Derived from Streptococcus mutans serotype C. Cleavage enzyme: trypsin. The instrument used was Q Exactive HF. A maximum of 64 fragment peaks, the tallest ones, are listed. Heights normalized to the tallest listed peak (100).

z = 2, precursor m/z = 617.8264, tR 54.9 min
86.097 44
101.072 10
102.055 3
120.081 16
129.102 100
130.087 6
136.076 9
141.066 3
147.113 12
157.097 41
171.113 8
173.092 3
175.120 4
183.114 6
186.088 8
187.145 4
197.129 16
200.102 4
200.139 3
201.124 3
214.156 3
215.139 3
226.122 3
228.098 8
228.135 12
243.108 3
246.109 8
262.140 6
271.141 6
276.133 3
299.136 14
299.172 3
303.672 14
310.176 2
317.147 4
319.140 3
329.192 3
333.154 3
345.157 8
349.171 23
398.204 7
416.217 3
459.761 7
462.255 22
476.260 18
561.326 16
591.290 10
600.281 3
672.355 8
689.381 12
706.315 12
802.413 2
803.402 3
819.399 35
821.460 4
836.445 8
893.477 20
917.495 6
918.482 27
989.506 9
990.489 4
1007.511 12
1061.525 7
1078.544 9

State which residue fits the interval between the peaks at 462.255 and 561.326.
The gap is 99.071, which matches valine (V), residue mass 99.068.

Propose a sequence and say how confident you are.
{"GVANGFQVLSDK": "confident, 99%"}

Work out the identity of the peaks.
y1 = 147.113 | y2 = 262.140 | y3 = 349.171 | y4 = 462.255 | y5 = 561.326 | y6 = 689.381 | y7 = 836.445 | y8 = 893.477 | y9 = 1007.511 | y10 = 1078.544 | b2 = 157.097 | b3 = 228.135 | y1-NH3 = 130.087 | y6-NH3 = 672.355 | y9-H2O = 989.506 | y9-NH3 = 990.489 | y10-NH3 = 1061.525 | a2 = 129.102 | a3 = 200.139 | internal-VA = 171.113 | internal-LS-H2O = 183.114 | internal-AN = 186.088 | internal-LS = 201.124 | internal-ANG = 243.108 | internal-FQ = 276.133 | internal-NGF = 319.140 | internal-GFQ = 333.154 | immonium L/I = 86.097 | immonium Q = 101.072 | immonium F = 120.081

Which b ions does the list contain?
b2 and b3.